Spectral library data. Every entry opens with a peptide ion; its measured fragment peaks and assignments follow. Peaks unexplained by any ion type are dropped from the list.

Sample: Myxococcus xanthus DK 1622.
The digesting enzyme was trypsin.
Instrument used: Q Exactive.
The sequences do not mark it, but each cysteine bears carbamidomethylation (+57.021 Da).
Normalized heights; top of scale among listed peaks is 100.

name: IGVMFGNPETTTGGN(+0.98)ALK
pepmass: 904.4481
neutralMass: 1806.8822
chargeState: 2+
peak_mz: [129.103,130.087,147.113,171.113,260.197,270.181,288.139,319.140,331.234,435.206,446.262,450.180,545.275,560.306,661.352,702.330,762.402,863.451,992.498,1071.529,1089.542,1203.592,1260.608,1407.676]
abundance: [20.58,6.81,11.98,16.74,9.45,44.97,15.47,8.50,14.02,10.46,8.80,6.93,7.97,18.83,16.24,16.19,13.63,16.31,8.31,6.77,100.00,15.88,39.69,25.66]
ann: ["y1-18","y1-17","y1","b2","y2","b3","internal GVM","internal FGN","y3","internal GVMF","y4","internal MFGN","y11^2","y6","y7","b7-17","y8","y9","y10","y11-18","y11","y12","y13","y14"]
Certainty: 0.99